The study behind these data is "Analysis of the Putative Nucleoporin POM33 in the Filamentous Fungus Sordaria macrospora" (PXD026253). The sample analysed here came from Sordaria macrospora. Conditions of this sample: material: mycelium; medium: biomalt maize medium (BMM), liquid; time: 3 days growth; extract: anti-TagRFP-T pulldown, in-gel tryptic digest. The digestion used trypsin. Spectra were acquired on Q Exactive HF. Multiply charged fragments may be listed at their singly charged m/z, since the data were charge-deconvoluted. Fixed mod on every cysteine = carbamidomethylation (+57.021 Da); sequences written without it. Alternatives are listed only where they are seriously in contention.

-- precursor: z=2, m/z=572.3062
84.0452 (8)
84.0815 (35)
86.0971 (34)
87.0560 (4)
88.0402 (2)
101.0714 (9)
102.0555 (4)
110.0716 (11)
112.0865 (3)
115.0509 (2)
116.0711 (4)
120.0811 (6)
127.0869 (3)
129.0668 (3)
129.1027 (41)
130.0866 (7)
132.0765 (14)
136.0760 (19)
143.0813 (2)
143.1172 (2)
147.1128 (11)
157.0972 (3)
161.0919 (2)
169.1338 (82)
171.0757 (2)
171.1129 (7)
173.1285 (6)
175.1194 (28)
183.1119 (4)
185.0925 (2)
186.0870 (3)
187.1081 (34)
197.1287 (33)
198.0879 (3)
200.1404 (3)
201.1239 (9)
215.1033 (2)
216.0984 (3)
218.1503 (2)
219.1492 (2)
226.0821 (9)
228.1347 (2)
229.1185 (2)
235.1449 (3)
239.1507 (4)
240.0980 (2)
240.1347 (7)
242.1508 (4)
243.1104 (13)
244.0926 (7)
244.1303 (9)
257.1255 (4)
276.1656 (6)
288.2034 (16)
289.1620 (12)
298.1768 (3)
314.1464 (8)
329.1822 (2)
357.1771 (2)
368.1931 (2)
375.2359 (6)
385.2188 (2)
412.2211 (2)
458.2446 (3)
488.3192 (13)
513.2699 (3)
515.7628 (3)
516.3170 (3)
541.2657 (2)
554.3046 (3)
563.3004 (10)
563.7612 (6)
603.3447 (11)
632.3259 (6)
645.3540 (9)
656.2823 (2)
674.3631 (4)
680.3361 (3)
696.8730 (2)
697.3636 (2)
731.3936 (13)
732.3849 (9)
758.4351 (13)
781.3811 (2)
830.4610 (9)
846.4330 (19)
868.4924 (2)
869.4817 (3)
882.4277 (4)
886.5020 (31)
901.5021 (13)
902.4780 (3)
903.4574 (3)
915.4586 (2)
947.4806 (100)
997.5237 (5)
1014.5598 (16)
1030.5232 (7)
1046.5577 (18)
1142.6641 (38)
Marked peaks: 84.0452 immonium E-18; 86.0971 immonium L/I; 87.0560 immonium N; 88.0402 immonium D; 102.0555 immonium E; 112.0865 immonium R-17; 169.1338 a2; 175.1194 y1; 197.1287 b2; 276.1656 y2; 298.1768 b3; 375.2359 y3; 412.2211 b4; 488.3192 y4; 513.2699 a5; 541.2657 b5; 563.3004 parent-18^2; 603.3447 y5; 656.2823 b6; 732.3849 y6; 846.4330 y7; 947.4806 y8; 1046.5577 y9
Putative IDs:
1. PVTNEDIVTR (confidence 99%)
Chemical formula: C48H82N14O18
Calculated mass: 1142.5932 Da
Mass error: +4.1 ppm
Backbone bonds with an ion: 9 of 9
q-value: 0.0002
Observed mass: 1142.598 Da